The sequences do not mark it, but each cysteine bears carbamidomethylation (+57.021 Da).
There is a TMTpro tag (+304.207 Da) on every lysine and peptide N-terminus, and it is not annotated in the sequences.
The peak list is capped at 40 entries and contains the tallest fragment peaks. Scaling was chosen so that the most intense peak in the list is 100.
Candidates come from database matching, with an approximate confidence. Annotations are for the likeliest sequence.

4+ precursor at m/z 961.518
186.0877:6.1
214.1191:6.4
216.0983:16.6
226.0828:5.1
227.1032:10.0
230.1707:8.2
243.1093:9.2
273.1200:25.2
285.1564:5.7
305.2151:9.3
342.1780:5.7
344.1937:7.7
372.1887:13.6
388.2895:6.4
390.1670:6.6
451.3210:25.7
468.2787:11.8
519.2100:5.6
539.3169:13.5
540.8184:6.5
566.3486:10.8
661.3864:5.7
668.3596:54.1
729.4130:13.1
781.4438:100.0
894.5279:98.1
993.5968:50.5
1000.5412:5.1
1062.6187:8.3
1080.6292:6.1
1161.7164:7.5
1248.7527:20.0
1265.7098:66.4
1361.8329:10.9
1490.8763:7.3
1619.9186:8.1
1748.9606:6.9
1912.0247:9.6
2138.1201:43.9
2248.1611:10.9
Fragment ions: y1 +K = 451.3210, y2 +D = 566.3486, y3 +Y = 729.4130, y4 +K = 1161.7164, y5 +S = 1248.7527, y6 +I = 1361.8329, y7 +E = 1490.8763, y8 +E = 1619.9186, y9 +E = 1748.9606, y10 +Y = 1912.0247, y12 +PE = 2138.1201, b1 +Y = 468.2787, b2 +A = 539.3169, b3 +E = 668.3596, b4 +L = 781.4438, b5 +L = 894.5279, b6 +V = 993.5968, b7 +S = 1080.6292, b9 +QG = 1265.7098, y13-18 = 2248.1611, b7-18 = 1062.6187, internal QG = 186.0877, internal VN = 214.1191, internal SQ = 216.0983, internal PE = 227.1032, internal NQ = 243.1093, internal SQG = 273.1200, internal QGV = 285.1564, internal VNQ = 342.1780, internal VSQG = 372.1887, internal PEY = 390.1670, internal PEYE = 519.2100, whole tag = 305.2151
ID: YAELLVSQGVVNQPEYEEEISKYDK (prob. 99%)
Modifications: only the fixed ones; Formula: C155[13C]21H275N33[15N]6O55; Calculated mass: 3842.0447 Da; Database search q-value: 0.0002; Measured neutral mass: 3842.043 Da

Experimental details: The biological material was derived from Rattus norvegicus. The sample: material: hippocampus; time: aged (70 weeks old at start); tmt mix: ethanol gavage and water gavage rats; fraction: 24. Digestion: trypsin. Note that the instrument was Q Exactive HF.